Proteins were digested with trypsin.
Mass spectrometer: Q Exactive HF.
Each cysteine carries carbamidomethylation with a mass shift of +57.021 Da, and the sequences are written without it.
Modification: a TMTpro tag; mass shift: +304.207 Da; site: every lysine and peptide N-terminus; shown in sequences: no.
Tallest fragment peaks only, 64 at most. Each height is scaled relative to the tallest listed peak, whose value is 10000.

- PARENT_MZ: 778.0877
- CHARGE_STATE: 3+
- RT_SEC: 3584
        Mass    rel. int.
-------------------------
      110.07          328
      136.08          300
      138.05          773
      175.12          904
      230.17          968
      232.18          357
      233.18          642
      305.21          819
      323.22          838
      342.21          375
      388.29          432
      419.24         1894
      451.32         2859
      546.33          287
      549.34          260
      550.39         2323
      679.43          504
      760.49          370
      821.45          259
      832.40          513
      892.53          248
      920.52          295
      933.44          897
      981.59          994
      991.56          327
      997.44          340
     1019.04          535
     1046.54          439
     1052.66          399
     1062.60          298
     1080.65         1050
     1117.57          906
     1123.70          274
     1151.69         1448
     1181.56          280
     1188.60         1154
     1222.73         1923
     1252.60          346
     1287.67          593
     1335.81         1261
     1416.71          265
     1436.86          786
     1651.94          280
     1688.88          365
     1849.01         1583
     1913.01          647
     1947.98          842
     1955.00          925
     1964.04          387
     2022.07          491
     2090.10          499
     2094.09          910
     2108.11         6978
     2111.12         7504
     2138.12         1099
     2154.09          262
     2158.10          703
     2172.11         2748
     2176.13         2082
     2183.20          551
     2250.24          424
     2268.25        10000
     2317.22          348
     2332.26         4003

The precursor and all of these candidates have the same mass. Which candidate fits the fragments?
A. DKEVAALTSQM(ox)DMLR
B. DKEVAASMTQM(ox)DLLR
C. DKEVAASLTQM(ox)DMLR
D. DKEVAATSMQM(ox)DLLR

Candidate A: DKEVAALTSQM(ox)DMLR.

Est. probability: 98%
Matched peaks:
2332.26 → precursor
1222.73 → b6
419.24 → y3
1849.01 → y14-64
1151.69 → b5
1335.81 → b7
1188.60 → y11-64
1080.65 → b4
981.59 → b3
1117.57 → y10-64
175.12 → y1
933.44 → y8-64
305.21 → intact tag
1436.86 → b8
1913.01 → y14
1287.67 → y12-64
832.40 → y7-64
1046.54 → y9-64
1052.66 → a4
1252.60 → y11
997.44 → y8
1651.94 → b10
1181.56 → y10
1123.70 → a5
1416.71 → y13-64